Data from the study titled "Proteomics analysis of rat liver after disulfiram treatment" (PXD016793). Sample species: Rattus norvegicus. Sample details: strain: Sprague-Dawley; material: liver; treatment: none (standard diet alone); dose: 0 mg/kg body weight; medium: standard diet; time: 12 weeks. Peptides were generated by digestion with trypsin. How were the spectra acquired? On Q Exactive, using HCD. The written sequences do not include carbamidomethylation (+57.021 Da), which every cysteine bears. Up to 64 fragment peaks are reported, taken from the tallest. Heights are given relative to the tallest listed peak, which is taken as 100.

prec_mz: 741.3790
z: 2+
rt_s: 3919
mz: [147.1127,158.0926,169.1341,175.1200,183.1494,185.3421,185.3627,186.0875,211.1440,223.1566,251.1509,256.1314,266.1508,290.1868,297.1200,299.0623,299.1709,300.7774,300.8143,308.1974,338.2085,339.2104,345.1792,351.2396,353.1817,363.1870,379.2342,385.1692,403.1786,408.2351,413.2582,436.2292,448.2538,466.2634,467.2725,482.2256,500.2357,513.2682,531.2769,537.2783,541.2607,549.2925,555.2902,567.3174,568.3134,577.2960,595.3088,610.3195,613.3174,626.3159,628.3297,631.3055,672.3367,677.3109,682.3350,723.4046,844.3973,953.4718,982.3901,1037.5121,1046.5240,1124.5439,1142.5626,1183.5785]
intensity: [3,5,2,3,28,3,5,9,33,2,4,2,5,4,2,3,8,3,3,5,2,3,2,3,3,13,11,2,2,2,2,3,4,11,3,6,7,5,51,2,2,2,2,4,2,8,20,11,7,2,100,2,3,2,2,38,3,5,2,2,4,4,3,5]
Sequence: NAIHTYVQAGSHIA (fair, 80%); another sequence or form (speculative, 20%)
Peaks accounted for: a2 at 158.0926; b2 at 186.0875; b3 at 299.1709; a4 at 408.2351; b4 at 436.2292; b5 at 537.2783; y6 at 555.2902; b12-H2O++ at 631.3055; b6-H2O at 682.3350; b10-H2O at 1037.5121; y10 at 1046.5240; b11-H2O at 1124.5439; b11 at 1142.5626; y11 at 1183.5785